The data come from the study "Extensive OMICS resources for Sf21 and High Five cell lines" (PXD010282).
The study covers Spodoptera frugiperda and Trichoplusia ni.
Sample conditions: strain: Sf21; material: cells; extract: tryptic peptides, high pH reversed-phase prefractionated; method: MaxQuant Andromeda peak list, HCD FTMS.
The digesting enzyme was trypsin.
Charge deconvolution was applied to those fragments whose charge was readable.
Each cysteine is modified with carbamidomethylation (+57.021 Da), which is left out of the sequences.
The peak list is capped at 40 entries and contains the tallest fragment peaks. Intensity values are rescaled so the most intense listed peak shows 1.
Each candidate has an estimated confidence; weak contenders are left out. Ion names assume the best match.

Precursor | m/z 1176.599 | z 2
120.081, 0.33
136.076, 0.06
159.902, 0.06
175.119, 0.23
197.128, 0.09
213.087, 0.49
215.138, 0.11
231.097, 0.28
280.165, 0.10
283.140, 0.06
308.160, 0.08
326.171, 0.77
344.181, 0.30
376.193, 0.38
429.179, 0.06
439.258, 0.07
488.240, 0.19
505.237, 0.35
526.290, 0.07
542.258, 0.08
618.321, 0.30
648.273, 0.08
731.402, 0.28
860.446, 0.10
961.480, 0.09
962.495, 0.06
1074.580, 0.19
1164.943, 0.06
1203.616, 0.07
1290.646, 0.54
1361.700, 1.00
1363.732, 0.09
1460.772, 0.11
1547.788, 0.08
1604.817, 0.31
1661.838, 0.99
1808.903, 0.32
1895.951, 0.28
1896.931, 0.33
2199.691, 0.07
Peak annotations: 175.119 [y1 +R] | 376.193 [y3 +SN] | 505.237 [y4 +E] | 618.321 [y5 +L] | 731.402 [y6 +L] | 860.446 [y7 +E] | 961.480 [y8 +T] | 1074.580 [y9 +L] | 1203.616 [y10 +E] | 1290.646 [y11 +S] | 1361.700 [y12 +A] | 1460.772 [y13 +V] | 1547.788 [y14 +S] | 1604.817 [y15 +G] | 1661.838 [y16 +G] | 1808.903 [y17 +F] | 1895.951 [y18 +S] | 231.097 [b2 +ET] | 344.181 [b3 +L] | 213.087 [b2-H2O] | 326.171 [b3-H2O] | 439.258 [b4-H2O] | 526.290 [b5-H2O] | 197.128 [internal-TL-H2O] | 215.138 [internal-TL] | 120.081 [imm. F]
Top candidate: ETLLSFGGSVASELTELLESNR [high, 99%]
Modifications: none | Explained intensity: 85% | Backbone bonds with an ion: 19 of 21 | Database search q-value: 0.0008 | Measured neutral mass: 2351.183 Da | Residues the ladder does not order: E1-T2, S20-N21